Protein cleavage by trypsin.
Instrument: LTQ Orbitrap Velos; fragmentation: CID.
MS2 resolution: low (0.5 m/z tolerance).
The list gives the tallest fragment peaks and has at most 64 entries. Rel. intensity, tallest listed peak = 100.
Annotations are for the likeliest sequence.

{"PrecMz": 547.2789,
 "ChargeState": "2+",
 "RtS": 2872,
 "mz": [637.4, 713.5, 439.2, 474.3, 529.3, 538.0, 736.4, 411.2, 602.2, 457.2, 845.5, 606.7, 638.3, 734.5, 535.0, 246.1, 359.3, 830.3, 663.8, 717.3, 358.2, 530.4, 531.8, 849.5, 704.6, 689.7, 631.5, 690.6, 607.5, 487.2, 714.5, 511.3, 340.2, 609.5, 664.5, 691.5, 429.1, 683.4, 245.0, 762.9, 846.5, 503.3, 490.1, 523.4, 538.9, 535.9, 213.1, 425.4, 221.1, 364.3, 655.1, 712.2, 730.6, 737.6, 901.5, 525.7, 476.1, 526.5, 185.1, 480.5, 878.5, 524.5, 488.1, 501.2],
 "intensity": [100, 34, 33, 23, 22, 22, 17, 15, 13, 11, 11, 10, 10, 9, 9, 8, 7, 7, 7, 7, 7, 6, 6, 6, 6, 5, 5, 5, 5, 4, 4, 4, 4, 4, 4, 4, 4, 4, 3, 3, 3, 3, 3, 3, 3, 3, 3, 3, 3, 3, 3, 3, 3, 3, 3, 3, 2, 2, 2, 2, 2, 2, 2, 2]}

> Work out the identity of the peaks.
y2 (246.1) | y3 (359.3) | y4 (474.3) | y5 (637.4) | y6 (736.4) | y7 (849.5) | b2 (245.0) | b3 (358.2) | b4 (457.2) | b3-H2O (340.2) | b4-H2O (439.2) | b5-H2O (602.2) | b6-H2O (717.3) | b7-H2O (830.3) | b8-H2O (901.5) | y5 iso1 (638.3) | y6 iso1 (737.6)

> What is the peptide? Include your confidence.
EDLVYDIAR
Confidence in the match: near certain

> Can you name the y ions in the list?
y2, y3, y4, y5, y6 and y7.

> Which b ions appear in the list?
b2, b3 and b4.

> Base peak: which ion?
Peak m/z 637.4 -> y5: the last 5 residues (YDIAR), charge 1+.